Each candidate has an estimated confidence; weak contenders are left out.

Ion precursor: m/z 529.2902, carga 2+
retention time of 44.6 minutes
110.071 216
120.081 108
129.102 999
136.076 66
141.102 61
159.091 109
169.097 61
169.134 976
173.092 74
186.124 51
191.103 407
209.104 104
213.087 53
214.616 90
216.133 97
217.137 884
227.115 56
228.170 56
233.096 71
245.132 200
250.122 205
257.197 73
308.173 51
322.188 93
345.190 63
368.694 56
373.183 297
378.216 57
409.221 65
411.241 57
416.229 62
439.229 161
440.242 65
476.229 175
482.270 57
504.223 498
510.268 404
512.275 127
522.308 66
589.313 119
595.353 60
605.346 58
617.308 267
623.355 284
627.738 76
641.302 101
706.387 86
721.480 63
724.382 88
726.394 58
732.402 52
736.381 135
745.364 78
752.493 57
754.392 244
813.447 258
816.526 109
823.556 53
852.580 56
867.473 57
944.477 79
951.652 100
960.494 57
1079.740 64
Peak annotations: 191.103 = y2 +TA, 813.447 = y8, 245.132 = b2 +LM, 754.392 = b7, 867.473 = b8 +I, 173.092 = y2-H2O, 736.381 = b7-H2O, 368.694 = b7-H2O++, 217.137 = a2, 726.394 = a7, 308.173 = internal-VHA, 322.188 = internal-HAI, 409.221 = internal-TVHA, 439.229 = internal-TTVH, 110.071 = Imm-H
Suggested sequence: LMTTVHAITA, 99%
PTMs: none
Intensity explained: 30%
Bonds covered: 3 of 9
From protein: Glyceraldehyde-3-phosphate dehydrogenase (GAPDH, P04406)

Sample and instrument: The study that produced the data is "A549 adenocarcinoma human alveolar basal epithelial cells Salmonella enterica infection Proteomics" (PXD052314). Organisms in this study: Escherichia coli and Homo sapiens. Sample conditions: strain: A549; material: cells. Was there a digestion step? No, the peptides were measured without protease treatment. Setup: Orbitrap Exploris 480, HCD.